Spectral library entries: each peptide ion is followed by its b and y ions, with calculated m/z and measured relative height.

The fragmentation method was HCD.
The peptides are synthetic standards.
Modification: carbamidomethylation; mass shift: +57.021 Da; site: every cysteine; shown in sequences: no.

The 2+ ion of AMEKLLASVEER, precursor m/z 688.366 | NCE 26
175.119; 12.0 "y1"
203.085; 15.0 "b2"
304.162; 19.0 "y2"
332.127; 13.0 "b3"
433.204; 4.0 "y3"
460.222; 15.0 "b4"
522.806; 27.0 "y9++"
532.273; 6.0 "y4"
573.307; 48.0 "b5"
587.327; 23.0 "y10++"
601.310; 17.0 "b11++"
619.305; 30.0 "y5"
652.848; 6.0 "y11++"
686.391; 29.0 "b6"
690.342; 76.0 "y6"
757.428; 14.0 "b7"
803.426; 100.0 "y7"
916.510; 75.0 "y8"
1044.605; 15.0 "y9"
1072.571; 5.0 "b10"
1173.647; 5.0 "y10"

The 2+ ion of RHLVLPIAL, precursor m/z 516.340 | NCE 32
132.102; 16.0 "y1"
203.139; 22.0 "y2"
253.664; 3.0 "b4++"
294.167; 2.0 "b2"
310.206; 24.0 "b5++"
358.732; 42.0 "b6++"
407.251; 6.0 "b3"
413.276; 7.0 "y4"
415.274; 4.0 "b7++"
450.793; 2.0 "b8++"
506.320; 16.0 "b4"
526.360; 2.0 "y5"
619.404; 100.0 "b5"
716.457; 2.0 "b6"
829.541; 32.0 "b7"
900.578; 11.0 "b8"

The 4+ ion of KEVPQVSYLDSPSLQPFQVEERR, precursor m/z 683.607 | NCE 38
166.114; 3.0 "y2++"
175.119; 38.0 "y1"
230.635; 1.0 "y3++"
258.145; 6.0 "b2"
291.666; 11.0 "b5++"
331.220; 21.0 "y2"
341.200; 3.0 "b6++"
357.213; 52.0 "b3"
384.716; 6.0 "b7++"
408.720; 2.0 "y6++"
460.263; 11.0 "y3"
466.248; 2.0 "b8++"
495.932; 5.0 "y12+++"
530.780; 47.0 "y8++"
582.325; 46.0 "b5"
589.305; 6.0 "y4"
594.810; 12.0 "y9++"
651.352; 23.0 "y10++"
672.346; 2.0 "b12++"
681.393; 19.0 "b6"
688.374; 5.0 "y5"
694.868; 39.0 "y11++"
743.394; 77.0 "y12++"
768.425; 17.0 "b7"
772.404; 3.0 "b14++"
786.910; 100.0 "y13++"
816.432; 3.0 "y6"
844.424; 51.0 "y14++"
900.966; 18.0 "y15++"
931.488; 16.0 "b8"
963.501; 3.0 "y7"
982.497; 9.0 "y16++"
1026.013; 8.0 "y17++"
1060.553; 18.0 "y8"
1188.612; 3.0 "y9"

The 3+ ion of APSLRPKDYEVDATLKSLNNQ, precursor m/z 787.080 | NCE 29
147.076; 73.0 "y1"
169.097; 28.0 "b2"
256.129; 9.0 "b3"
261.119; 44.0 "y2"
369.213; 3.0 "b4"
375.162; 18.0 "y3"
375.735; 2.0 "b7++"
433.248; 10.0 "b8++"
488.246; 5.0 "y4"
514.780; 19.0 "b9++"
525.314; 52.0 "b5"
575.278; 10.0 "y5"
579.301; 78.0 "b10++"
628.835; 82.0 "b11++"
686.349; 100.0 "b12++"
703.373; 44.0 "y6"
721.867; 40.0 "b13++"
750.462; 13.0 "b7"
772.391; 44.0 "b14++"
816.457; 30.0 "y7"
828.933; 33.0 "b15++"
865.489; 33.0 "b8"
892.981; 13.0 "b16++"
917.505; 40.0 "y8"
936.497; 28.0 "b17++"
988.542; 31.0 "y9"
993.039; 15.0 "b18++"
996.013; 3.0 "y17++"
1028.552; 9.0 "b9"
1050.060; 27.0 "b19++"
1096.071; 9.0 "y19++"
1103.569; 54.0 "y10"
1107.082; 19.0 "b20++"
1157.595; 27.0 "b10"
1202.638; 16.0 "y11"
1256.663; 8.0 "b11"
1371.690; 13.0 "b12"
1442.727; 6.0 "b13"
1656.859; 6.0 "b15"

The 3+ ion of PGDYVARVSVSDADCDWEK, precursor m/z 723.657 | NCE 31
147.113; 42.0 "y1"
155.081; 29.0 "b2"
270.108; 70.0 "b3"
276.155; 21.0 "y2"
380.193; 16.0 "b7++"
429.727; 9.0 "b8++"
433.172; 19.0 "b4"
462.235; 42.0 "y3"
473.243; 24.0 "b9++"
522.777; 10.0 "b10++"
532.240; 10.0 "b5"
577.262; 10.0 "y4"
603.277; 4.0 "b6"
623.807; 20.0 "b12++"
659.325; 3.0 "b13++"
716.839; 13.0 "b14++"
737.292; 35.0 "y5"
759.378; 5.0 "b7"
783.846; 5.0 "y13++"
819.365; 41.0 "y14++"
852.319; 21.0 "y6"
854.368; 17.0 "b16++"
868.899; 37.0 "y15++"
923.356; 26.0 "y7"
945.479; 10.0 "b9"
950.431; 42.0 "y16++"
1007.944; 39.0 "y17++"
1036.455; 100.0 "y18++"
1038.383; 13.0 "y8"
1044.547; 12.0 "b10"
1125.415; 27.0 "y9"
1131.579; 5.0 "b11"
1246.606; 4.0 "b12"

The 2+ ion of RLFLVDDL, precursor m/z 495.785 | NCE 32
132.102; 45.0 "y1"
247.129; 30.0 "y2"
270.192; 5.0 "b2"
315.210; 1.0 "b5++"
362.156; 3.0 "y3"
417.261; 24.0 "b3"
530.345; 89.0 "b4"
629.413; 56.0 "b5"
744.440; 69.0 "b6"
859.467; 100.0 "b7"

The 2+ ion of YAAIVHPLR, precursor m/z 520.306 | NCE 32
175.119; 11.0 "y1"
235.108; 67.0 "b2"
261.661; 17.0 "y4++"
288.203; 2.0 "y2"
306.145; 72.0 "b3"
311.195; 15.0 "y5++"
367.737; 16.0 "y6++"
385.256; 59.0 "y3"
403.256; 47.0 "y7++"
419.229; 13.0 "b4"
438.774; 27.0 "y8++"
518.297; 4.0 "b5"
522.315; 84.0 "y4"
621.383; 100.0 "y5"
655.356; 6.0 "b6"
734.467; 37.0 "y6"
805.504; 73.0 "y7"
876.541; 21.0 "y8"

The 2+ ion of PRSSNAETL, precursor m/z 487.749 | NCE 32
132.102; 29.0 "y1"
233.150; 49.0 "y2"
254.161; 4.0 "b2"
271.638; 6.0 "b5++"
307.156; 9.0 "b6++"
371.678; 7.0 "b7++"
422.201; 8.0 "b8++"
542.268; 24.0 "b5"
613.305; 47.0 "b6"
742.348; 100.0 "b7"
843.396; 19.0 "b8"

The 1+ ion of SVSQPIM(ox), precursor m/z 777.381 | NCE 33
166.053; 26.0 "y1"
187.108; 13.0 "b2"
274.140; 2.0 "b3"
279.137; 14.0 "y2"
376.190; 100.0 "y3"
402.198; 4.0 "b4"
499.251; 2.0 "b5"
504.249; 2.0 "y4"
612.335; 2.0 "b6"

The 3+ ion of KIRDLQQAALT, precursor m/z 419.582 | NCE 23
120.066; 45.0 "y1"
233.150; 6.0 "y2"
377.732; 1.0 "b6++"
441.761; 6.0 "b7++"
477.280; 27.0 "b8++"
512.799; 100.0 "b9++"
569.341; 47.0 "b10++"
754.457; 1.0 "b6"
1024.590; 3.0 "b9"

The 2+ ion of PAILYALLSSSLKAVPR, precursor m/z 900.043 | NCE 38
169.097; 100.0 "b2"
175.119; 13.0 "y1"
272.172; 23.0 "y2"
282.181; 86.0 "b3"
371.240; 5.0 "y3"
395.265; 21.0 "b4"
442.277; 10.0 "y4"
529.322; 2.0 "y10++"
558.329; 10.0 "b5"
570.372; 7.0 "y5"
629.366; 15.0 "b6"
683.456; 5.0 "y6"
742.450; 4.0 "b7"
770.488; 9.0 "y7"
857.520; 21.0 "y8"
944.552; 57.0 "y9"
1057.636; 52.0 "y10"
1170.720; 47.0 "y11"
1241.758; 62.0 "y12"
1404.821; 54.0 "y13"
1517.905; 23.0 "y14"
1630.989; 3.0 "y15"
1702.026; 2.0 "y16"